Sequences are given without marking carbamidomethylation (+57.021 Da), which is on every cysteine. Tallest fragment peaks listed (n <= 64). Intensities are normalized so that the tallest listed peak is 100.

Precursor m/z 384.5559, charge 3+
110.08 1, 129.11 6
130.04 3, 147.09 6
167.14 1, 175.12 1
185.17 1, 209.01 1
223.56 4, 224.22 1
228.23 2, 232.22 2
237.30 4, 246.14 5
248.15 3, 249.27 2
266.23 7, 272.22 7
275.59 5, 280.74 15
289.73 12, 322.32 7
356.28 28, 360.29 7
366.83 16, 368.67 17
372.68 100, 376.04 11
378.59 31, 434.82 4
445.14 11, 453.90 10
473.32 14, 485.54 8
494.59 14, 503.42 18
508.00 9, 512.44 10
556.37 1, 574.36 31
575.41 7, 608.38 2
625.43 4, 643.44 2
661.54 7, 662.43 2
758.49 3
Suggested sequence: HKQPSTLNVK - secure
Modified residues: none; Explained intensity: 47%; Bond coverage: 9 of 9; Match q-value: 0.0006; Protein: Esterase-like protein (NWMN_2251, A0A0H3KA53); Protein positions: 44-53; Species: Staphylococcus aureus; Residues whose order the peaks leave open: none
Interpreted peaks:
| m/z | ion |
|---|---|
| 129.11 | y1-H2O |
| 147.09 | y1 |
| 228.23 | y2-H2O |
| 248.15 | b2-H2O |
| 266.23 | b2 |
| 280.74 | b5-H2O(2+) |
| 289.73 | b5(2+) |
| 322.32 | y6-H2O(2+) |
| 360.29 | y3 |
| 378.59 | prec-H2O(3+) |
| 434.82 | y8-H2O(2+) |
| 453.90 | b8(2+) |
| 473.32 | y4 |
| 494.59 | b9-H2O(2+) |
| 503.42 | b9(2+) |
| 508.00 | y9(2+) |
| 574.36 | y5 |
| 575.41 | y5 iso1 |
| 643.44 | y6-H2O |
| 661.54 | y6 |
| 662.43 | y6 iso1 |
| 758.49 | y7 |

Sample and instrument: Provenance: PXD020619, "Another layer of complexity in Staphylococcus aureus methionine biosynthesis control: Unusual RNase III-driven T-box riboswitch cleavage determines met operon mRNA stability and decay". This one is from Staphylococcus aureus subsp. aureus str. Newman. Sample details: strain: Newman; material: cells; medium: chemically defined medium without methionine; treatment: methionine addition after methionine deprivation; dose: 10 mM methionine. Proteins were proteolysed with trypsin. Fragment m/z values are accurate only to about 0.5.